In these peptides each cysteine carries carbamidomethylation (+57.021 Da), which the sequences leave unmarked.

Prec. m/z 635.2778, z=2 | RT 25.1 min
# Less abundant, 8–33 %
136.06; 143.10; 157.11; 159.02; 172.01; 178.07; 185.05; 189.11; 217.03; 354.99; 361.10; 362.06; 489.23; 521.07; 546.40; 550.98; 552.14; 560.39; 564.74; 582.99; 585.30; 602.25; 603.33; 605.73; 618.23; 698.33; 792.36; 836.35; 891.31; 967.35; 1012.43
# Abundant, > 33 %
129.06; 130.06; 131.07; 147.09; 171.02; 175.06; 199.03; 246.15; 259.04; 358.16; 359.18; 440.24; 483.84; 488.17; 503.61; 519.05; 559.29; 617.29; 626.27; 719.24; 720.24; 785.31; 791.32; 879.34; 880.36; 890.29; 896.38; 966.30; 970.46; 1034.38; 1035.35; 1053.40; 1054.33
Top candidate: ESSSCCAEIVK (confident, 99%)
Elemental formula: C49H84N14O21S2 | Precursor error: +2.6 ppm | Matched intensity: 41% | Bond coverage: 9 of 10 | Protein match: Uncharacterized protein (A0A913XVX9) | Neutral mass: 1268.541 Da
Peak labels:
| m/z | ion |
|---|---|
| 719.24 | y6 |
| 147.09 | y1 |
| 129.06 | y1-H2O |
| 879.34 | y7 |
| 966.30 | y8 |
| 1053.40 | y9 |
| 559.29 | y5 |
| 440.24 | y7++ |
| 246.15 | y2 |
| 483.84 | y8++ |
| 359.18 | y3 |
| 199.03 | b2-H2O |
| 880.36 | y7 13C |
| 626.27 | precursor-H2O++ |
| 720.24 | y6 13C |
| 488.17 | y4 |
| 1054.33 | y9 13C |
| 967.35 | y8 13C |
| 189.11 | a2 |
| 217.03 | b2 |

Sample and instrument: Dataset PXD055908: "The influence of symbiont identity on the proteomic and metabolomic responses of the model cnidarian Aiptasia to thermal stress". Organism of origin: Exaiptasia diaphana. Sample conditions: material: host tissue fraction (symbionts removed). Proteolysis was carried out with trypsin. MS/MS on Orbitrap Fusion Lumos, fragmentation by HCD. Fragment m/z values are accurate only to about 0.5.